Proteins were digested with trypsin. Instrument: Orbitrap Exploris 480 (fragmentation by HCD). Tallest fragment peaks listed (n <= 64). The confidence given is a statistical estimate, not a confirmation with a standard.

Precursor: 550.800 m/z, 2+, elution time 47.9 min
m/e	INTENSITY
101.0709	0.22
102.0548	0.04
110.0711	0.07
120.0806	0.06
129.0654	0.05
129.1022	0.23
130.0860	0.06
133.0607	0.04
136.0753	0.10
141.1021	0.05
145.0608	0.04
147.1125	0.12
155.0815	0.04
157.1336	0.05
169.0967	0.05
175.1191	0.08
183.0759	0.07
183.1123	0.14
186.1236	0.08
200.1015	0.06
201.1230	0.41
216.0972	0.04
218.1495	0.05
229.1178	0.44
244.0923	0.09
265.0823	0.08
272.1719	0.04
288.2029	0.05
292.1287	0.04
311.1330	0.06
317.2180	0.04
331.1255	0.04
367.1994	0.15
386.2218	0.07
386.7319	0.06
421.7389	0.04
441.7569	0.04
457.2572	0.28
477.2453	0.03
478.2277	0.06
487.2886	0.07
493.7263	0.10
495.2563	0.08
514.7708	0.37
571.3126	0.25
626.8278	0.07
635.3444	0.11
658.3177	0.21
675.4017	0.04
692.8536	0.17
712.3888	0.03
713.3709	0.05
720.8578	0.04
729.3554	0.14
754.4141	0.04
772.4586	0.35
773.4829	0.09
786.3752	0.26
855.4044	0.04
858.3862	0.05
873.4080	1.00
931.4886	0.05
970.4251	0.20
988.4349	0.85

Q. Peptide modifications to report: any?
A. No reportable modification.

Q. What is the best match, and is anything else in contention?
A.
  EAQPSASIVAK	99%

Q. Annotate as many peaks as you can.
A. imm Q 101.0709; a1 102.0548; y1-H2O 129.1022; y1-NH3 130.0860; y1 147.1125; b2-H2O 183.0759; y2-NH3 201.1230; y2 218.1495; b3-H2O 311.1330; y3 317.2180; y8 2+ 386.7319; y9-H2O 2+ 441.7569; y7 675.4017; y8 772.4586
Probably mixed in: IDSGAYQGYK/2 at m/z 551.26, with b2 229.1178; y3 367.1994; y4 495.2563; y5 658.3177; y6 729.3554; y7 786.3752; y8 873.4080; y9 988.4349